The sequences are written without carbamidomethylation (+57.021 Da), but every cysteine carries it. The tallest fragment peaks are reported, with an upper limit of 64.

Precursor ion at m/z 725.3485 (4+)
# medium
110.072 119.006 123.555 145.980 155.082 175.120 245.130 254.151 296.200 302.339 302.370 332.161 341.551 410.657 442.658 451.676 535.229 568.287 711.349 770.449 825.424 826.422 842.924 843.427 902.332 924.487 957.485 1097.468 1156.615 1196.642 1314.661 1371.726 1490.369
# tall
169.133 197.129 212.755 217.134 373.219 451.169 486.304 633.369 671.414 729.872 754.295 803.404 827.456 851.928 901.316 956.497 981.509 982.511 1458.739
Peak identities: y1 +R = 175.12; y3 +PT = 373.22; y4 +L = 486.30; y5 +F = 633.37; y7 +GH = 827.46; y8 +E = 956.50; y10 +SL = 1156.62; y12 +GT = 1314.66; y13 +G = 1371.73; y14 +S = 1458.74; y14++ = 729.87; y15++ +F = 803.40; y16++ +P = 851.93; y16+++ = 568.29; b6 = 754.30; b7 +M[Oxidation] = 901.32; b7++ = 451.17; b9 +PV = 1097.47; y16-H2O++ = 842.92; y16-NH3++ = 843.43; b7-NH3++ = 442.66; PV-CO internal = 169.13; PV internal = 197.13; PF-CO internal = 217.13; PF internal = 245.13; PFS internal = 332.16; H immonium = 110.07
Call: ICHDNNM[Oxidation]PVVPFSGGTSLEGHFLPTR 99%
Modifications: oxidation on M7 | Chemical formula: C126H192N36O39S2 | Calculated mass: 2897.3589 Da | Error: +2.1 ppm | Intensity explained: 66% | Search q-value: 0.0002 | From protein: D-lactate dehydrogenase [cytochrome] 1, mitochondrial (DLD1, P32891) | Measured neutral mass: 2897.365 Da | Order not shown by the fragments: I1-N6, P8-V9, G15-T16, S17-L18, G20-H21, P24-T25

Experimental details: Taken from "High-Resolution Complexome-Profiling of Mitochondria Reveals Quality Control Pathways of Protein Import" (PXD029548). The sample is from Saccharomyces cerevisiae. Experimental condition: material: isolated mitochondria; extract: digitonin-solubilised protein complexes, blue native gel slice; fraction: gel slice 113. The protease here was trypsin. Analysis was carried out on Orbitrap Exploris 480.